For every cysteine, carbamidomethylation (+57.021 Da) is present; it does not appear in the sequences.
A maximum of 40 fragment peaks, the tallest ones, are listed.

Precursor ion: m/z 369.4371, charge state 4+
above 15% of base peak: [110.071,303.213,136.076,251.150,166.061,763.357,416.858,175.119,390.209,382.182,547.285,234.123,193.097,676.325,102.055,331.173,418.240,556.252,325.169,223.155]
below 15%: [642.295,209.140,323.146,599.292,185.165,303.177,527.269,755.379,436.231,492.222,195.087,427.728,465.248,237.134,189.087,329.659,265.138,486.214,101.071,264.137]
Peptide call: IIHGAGYSEEDKR
Chance of being right: 99%
Modified residues: none | Mass error: -1.3 ppm | Taxon: Homo sapiens
Assignments: 110.07 = imm H, 303.21 = y2, 136.08 = imm Y, 763.36 = y6, 416.86 = y11(3+), 175.12 = y1, 382.18 = y6(2+), 547.29 = y4, 676.33 = y5, 102.06 = imm E, 418.24 = y3, 556.25 = y10(2+), 642.30 = b12-17(2+), 323.15 = internal HGAG, 492.22 = y8(2+), 195.09 = internal HG, 329.66 = y5-18(2+), 265.14 = y4-18(2+)
Further peaks fit a co-eluting peptide: IHVIDHSGAR (3+, m/z 368.87): 251.15 = b2, 303.18 = y3, 390.21 = y4, 527.27 = y5, 755.38 = y7

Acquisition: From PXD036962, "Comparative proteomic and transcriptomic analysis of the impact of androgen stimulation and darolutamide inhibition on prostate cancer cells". This one is from Homo sapiens. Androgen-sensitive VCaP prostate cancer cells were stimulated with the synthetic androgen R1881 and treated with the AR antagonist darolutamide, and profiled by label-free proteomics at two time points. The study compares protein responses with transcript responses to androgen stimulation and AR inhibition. Sample conditions: strain: VCaP; material: prostate cancer cell line. Enzyme used for proteolysis: trypsin. Instrument: Q Exactive Plus; fragmentation: HCD.